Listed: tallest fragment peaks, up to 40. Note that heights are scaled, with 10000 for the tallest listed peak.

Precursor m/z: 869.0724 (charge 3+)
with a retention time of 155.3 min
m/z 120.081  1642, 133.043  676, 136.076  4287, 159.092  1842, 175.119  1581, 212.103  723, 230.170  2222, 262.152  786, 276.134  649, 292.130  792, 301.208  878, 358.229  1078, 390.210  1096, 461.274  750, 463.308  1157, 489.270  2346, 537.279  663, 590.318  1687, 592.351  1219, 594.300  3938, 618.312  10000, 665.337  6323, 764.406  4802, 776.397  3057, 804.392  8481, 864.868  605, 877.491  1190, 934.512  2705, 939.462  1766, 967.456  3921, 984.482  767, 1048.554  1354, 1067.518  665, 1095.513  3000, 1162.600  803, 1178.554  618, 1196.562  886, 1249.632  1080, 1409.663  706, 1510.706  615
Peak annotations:
175.119  y1
262.152  y2
390.210  y3
537.279  y4
594.300  y5
665.337  y6
764.406  y7
877.491  y8
934.512  y9
1048.554  y10
1162.600  y11
1249.632  y12
1409.663  y13
1510.706  y14
301.208  b1
358.229  b2
489.270  b3
618.312  b4
804.392  b5
967.456  b6
1095.513  b7
1196.562  b8
1178.554  b8-H2O
461.274  a3
590.318  a4
776.397  a5
939.462  a6
1067.518  a7
276.134  internal-FQ
292.130  internal-YQ
120.081  imm F
133.043  imm C(cam)
136.076  imm Y
159.092  imm W
230.170  whole tag
Likeliest peptide: (tmt)-AGMEWYQTC(cam)SNNGLVAGFQSR
Estimated confidence: confident, 99%
Lower-ranked matches: n/a
Modified residues: a TMT 6/10/11-plex tag on the N-terminus and carbamidomethylation on C9; Precursor error: -3.8 ppm; Backbone bonds with an ion: 20 of 20; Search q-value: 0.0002; Precursor neutral mass: 2604.195 Da; Stretches of unproven order: none

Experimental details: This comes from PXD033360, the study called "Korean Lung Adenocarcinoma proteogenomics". Sample organism: Homo sapiens. The sample: material: lung tissue; clinical group: never-smoker lung adenocarcinoma without EGFR or ALK alteration; extract: tryptic peptides, high-pH reversed-phase fraction, global proteome; fraction: 3. Proteolysis was carried out with trypsin. Mass spectrometer: Q Exactive. Fragmentation method: HCD.